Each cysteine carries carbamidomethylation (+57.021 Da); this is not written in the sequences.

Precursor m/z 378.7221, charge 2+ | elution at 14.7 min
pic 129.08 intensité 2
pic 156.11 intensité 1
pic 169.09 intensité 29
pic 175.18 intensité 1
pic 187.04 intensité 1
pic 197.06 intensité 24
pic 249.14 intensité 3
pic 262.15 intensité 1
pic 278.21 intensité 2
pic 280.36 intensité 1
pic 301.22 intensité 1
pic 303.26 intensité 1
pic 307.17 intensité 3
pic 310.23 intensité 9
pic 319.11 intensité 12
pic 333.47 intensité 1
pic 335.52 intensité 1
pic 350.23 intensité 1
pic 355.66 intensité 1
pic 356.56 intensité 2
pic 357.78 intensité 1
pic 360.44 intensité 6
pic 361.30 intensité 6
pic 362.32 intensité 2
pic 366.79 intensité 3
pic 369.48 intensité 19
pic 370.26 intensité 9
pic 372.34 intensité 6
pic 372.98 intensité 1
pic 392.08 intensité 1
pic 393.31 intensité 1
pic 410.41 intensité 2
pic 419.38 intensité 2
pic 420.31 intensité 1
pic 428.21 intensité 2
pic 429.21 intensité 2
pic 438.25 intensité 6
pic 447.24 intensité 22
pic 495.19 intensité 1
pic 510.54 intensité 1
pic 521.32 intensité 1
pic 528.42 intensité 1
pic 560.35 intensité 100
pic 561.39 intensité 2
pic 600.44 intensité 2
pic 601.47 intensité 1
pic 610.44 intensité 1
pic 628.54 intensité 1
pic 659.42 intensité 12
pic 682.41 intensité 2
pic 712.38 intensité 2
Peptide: PVLQGSR (0.99)
Mods: none | Formula: C32H57N11O10 | Calculated mass: 755.4290 Da | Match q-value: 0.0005 | Protein: Methylthioribose-1-phosphate isomerase (mtnA, O31662)
Interpreted peaks: a2 169.09 | b2 197.06 | b3 310.23 | y3 319.11 | prec-H2O++ 369.48 | b4 438.25 | y4 447.24 | y5 560.35 | y5 iso1 561.39 | y6 659.42

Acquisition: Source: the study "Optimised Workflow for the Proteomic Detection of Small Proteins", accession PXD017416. Organism of origin: Bacillus subtilis subsp. subtilis str. 168. Sample details: strain: 168 trp+; material: cells; extract: trypsin digest; method: LTQ Orbitrap Elite, CID. Peptides were generated by digestion with trypsin. Which fragmentation method? CID. Expect fragment mass errors of up to 0.5 m/z.